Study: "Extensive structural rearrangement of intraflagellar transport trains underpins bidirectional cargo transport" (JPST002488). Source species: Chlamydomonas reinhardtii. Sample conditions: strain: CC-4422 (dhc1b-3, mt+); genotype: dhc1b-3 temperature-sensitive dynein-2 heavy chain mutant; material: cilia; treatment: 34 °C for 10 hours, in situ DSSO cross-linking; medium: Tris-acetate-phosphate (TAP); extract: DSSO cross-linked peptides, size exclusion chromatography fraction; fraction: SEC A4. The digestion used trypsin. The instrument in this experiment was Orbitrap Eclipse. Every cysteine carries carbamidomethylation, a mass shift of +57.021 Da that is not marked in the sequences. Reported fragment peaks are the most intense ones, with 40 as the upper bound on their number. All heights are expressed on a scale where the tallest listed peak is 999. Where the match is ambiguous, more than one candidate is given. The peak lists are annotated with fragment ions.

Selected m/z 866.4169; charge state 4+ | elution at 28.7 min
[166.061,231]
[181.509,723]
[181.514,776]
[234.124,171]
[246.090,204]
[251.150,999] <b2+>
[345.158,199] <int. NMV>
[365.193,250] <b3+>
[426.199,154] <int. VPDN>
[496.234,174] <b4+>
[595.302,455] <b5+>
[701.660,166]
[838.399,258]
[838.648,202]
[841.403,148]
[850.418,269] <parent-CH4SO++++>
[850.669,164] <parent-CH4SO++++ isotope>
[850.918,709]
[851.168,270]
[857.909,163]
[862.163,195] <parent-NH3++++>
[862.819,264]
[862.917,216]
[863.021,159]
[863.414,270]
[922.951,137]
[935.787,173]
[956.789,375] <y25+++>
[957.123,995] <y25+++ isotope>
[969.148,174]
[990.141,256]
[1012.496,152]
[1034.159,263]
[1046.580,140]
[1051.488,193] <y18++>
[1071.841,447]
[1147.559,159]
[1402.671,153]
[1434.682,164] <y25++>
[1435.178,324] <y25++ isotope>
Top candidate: LHNMVPDNVEVIHQIATTYDM(ox)M(ox)GDFKNAVK [weak, 60%]
Measured neutral mass: 3461.638 Da